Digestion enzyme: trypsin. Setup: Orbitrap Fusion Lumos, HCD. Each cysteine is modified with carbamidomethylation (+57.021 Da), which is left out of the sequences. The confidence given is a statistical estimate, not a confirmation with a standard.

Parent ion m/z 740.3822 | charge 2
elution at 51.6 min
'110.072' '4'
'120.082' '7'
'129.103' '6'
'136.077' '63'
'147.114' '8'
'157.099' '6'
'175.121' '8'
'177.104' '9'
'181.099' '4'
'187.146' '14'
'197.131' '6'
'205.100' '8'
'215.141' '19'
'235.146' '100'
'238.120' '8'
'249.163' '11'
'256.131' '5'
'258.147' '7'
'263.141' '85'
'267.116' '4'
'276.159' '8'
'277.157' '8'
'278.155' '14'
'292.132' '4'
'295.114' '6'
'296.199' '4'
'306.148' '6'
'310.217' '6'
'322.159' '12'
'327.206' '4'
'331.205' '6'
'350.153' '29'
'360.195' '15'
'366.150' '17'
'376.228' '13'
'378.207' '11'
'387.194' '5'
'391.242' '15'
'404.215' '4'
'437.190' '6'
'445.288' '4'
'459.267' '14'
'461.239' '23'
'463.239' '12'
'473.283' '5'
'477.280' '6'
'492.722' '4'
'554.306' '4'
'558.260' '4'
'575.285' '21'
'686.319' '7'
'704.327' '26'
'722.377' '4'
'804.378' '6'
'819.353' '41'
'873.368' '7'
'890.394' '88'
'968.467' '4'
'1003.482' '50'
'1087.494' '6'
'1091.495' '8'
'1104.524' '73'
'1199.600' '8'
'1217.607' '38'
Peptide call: VYLTLADENGQEK
ID confidence: 0.90
Close rivals: -
Modifications: none
Formula: C64H102N16O24
Fragment ions:
129.10,y1-H2O
136.08,imm(Y)
147.11,y1
187.15,int LT-CO
197.13,int LT-H2O
215.14,int LT
235.15,a2
249.16,int YL-CO
258.15,y2-H2O
263.14,b2
276.16,y2
277.16,int YL
360.20,int YLT-H2O
376.23,b3
378.21,int YLT
387.19,y3-NH3
404.22,y3
437.19,y8-NH3++
459.27,b4-H2O
461.24,y4
477.28,b4
558.26,y5-NH3
575.29,y5
686.32,y6-H2O
704.33,y6
819.35,y7
873.37,y8-NH3
890.39,y8
1003.48,y9
1087.49,y10-NH3
1104.52,y10
1199.60,y11-H2O
1217.61,y11